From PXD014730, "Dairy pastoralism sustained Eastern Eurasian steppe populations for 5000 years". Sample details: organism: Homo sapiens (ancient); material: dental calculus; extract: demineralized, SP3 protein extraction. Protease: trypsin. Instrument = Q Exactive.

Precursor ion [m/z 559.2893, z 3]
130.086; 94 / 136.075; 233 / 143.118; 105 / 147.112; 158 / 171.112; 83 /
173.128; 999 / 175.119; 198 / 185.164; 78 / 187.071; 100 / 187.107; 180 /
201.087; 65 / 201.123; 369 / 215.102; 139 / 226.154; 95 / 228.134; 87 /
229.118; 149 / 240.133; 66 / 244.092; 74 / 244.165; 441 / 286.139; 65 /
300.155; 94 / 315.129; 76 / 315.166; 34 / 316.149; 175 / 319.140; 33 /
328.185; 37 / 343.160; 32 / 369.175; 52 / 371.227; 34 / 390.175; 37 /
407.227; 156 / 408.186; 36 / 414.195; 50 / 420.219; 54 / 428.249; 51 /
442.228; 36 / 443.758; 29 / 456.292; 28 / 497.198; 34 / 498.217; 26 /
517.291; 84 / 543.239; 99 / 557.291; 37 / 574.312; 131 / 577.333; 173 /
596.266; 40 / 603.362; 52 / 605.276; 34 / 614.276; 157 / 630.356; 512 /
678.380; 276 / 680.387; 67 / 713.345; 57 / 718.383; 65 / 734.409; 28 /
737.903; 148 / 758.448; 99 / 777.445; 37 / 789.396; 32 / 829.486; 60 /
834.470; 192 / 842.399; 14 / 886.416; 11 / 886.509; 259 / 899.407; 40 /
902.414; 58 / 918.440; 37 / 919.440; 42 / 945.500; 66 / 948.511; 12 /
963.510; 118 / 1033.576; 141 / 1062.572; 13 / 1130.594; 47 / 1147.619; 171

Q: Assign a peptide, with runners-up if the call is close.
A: AGGEVEAVEGVTGLYPK
Estimated probability: 99%

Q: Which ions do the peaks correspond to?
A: y1-NH3 = 130.086; Imm-Y = 136.075; y1 = 147.112; y2-H2O = 226.154; int(GGE) = 244.092; y2 = 244.165; int(GEV) = 286.139; int(VEA) = 300.155; b4 = 315.129; int(GVTG) = 315.166; int(GGEV) = 343.160; int(VTGL) = 371.227; y3 = 407.227; b5 = 414.195; b6 = 543.239; y5 = 577.333; b7-H2O = 596.266; b7 = 614.276; y6 = 678.380; b8 = 713.345; y7 = 777.445; y8 = 834.470; b10 = 899.407; y9-H2O = 945.500; y9 = 963.510; y10 = 1062.572

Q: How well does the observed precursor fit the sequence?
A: The m/z calculates to 559.2894, so the error is -0.2 ppm.